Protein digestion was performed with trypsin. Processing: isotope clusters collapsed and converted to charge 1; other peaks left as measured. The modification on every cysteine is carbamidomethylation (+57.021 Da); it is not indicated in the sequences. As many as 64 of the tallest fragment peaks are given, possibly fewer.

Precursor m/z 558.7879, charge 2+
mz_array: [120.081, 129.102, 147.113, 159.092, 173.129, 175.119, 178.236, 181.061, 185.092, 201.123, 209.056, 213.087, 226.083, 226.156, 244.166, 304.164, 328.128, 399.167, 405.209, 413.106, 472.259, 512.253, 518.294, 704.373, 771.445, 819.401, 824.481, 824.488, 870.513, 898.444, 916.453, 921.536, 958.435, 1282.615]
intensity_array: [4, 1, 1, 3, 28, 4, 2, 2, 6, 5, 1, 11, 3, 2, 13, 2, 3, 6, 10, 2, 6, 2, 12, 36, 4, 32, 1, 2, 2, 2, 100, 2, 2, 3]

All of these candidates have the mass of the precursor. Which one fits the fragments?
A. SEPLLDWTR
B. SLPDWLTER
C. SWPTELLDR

B = SLPDWLTER. Matched b and y fragment ions: 1 for A, 8 for B and 1 for C.

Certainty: 0.99
Ions assigned:
W immonium: 159.09
a2: 173.13
y1: 175.12
internal-PD-CO: 185.09
b2: 201.12
internal-PD: 213.09
y2: 304.16
internal-PDW: 399.17
y3: 405.21
internal-LPDW: 512.25
y4: 518.29
y5: 704.37
y6: 819.40
y7-H2O: 898.44
y7: 916.45